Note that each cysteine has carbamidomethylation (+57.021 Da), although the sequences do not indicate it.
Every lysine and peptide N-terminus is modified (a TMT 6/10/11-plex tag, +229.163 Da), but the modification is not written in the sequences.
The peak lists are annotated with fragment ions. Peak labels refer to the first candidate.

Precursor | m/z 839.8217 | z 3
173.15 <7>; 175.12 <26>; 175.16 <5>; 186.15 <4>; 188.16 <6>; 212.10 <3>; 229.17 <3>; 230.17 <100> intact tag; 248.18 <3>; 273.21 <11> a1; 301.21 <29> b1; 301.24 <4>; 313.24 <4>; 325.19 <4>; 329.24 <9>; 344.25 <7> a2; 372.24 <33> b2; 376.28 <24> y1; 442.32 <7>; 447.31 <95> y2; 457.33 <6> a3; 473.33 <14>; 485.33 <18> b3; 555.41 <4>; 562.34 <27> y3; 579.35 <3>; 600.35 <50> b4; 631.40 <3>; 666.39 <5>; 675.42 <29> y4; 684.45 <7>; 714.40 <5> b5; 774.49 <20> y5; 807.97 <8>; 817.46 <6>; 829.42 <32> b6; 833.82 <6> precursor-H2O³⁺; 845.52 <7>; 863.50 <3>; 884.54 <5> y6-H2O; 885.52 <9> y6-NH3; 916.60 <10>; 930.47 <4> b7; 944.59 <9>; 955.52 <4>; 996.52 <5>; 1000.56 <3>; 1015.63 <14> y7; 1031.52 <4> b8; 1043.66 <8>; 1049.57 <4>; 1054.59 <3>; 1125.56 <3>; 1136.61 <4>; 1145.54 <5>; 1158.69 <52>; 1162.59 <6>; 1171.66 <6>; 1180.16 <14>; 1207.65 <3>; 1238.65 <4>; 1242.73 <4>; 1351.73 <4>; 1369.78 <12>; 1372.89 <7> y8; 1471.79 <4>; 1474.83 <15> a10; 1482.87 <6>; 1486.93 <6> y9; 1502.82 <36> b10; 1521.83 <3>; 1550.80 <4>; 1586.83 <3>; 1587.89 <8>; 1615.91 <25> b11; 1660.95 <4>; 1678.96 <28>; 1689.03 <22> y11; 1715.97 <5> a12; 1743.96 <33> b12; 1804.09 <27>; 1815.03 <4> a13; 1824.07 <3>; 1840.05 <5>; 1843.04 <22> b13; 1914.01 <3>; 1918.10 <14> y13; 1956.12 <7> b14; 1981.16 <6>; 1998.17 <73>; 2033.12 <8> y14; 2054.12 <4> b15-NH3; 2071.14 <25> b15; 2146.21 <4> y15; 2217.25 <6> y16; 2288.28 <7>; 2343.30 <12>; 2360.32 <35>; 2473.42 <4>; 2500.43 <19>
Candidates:
  AAIDNDTTNKIQVIDAK: 0.99
PTMs: only the fixed ones
Theoretical neutral mass: 2516.4419 Da
Precursor error: +0.6 ppm
Neutral mass: 2516.443 Da
Order not fixed by the main ion series: none

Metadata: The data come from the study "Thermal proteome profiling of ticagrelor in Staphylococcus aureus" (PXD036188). organism=Staphylococcus aureus. Experimental condition: tmt mix: ticagrelor doses and temperatures (2D thermal proteome profiling). The proteins were cleaved with trypsin. Acquisition instrument: Q Exactive.